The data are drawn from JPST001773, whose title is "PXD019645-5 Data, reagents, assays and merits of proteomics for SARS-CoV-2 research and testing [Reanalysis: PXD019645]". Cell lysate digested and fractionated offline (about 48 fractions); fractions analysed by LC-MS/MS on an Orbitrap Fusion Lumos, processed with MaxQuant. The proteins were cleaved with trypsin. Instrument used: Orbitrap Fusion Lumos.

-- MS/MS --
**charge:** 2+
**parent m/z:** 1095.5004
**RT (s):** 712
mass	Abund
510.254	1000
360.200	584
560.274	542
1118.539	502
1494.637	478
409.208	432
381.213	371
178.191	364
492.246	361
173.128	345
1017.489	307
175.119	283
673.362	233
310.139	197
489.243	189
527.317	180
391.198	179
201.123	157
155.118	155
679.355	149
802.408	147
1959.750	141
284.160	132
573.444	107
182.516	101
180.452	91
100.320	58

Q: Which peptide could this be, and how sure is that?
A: [Gln->pyro-Glu]-QPTVTSVC[Carbamidomethyl]SETSQELAEGQR 99%

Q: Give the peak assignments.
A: 173.128 (int TV-CO) | 175.119 (y1) | 201.123 (int TV) | 310.139 (b3) | 360.200 (y3) | 381.213 (a4) | 391.198 (b4-H2O) | 409.208 (b4) | 489.243 (y4) | 492.246 (b5-H2O) | 510.254 (b5) | 560.274 (y5) | 673.362 (y6) | 802.408 (y7) | 1017.489 (y9) | 1118.539 (y10) | 1494.637 (y13)

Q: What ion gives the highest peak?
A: Peak m/z 510.254 -> b5: the first 5 residues (QPTVT), charge 1+.

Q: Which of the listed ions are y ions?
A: y1, y3, y4, y5, y6, y7, y9, y10 and y13.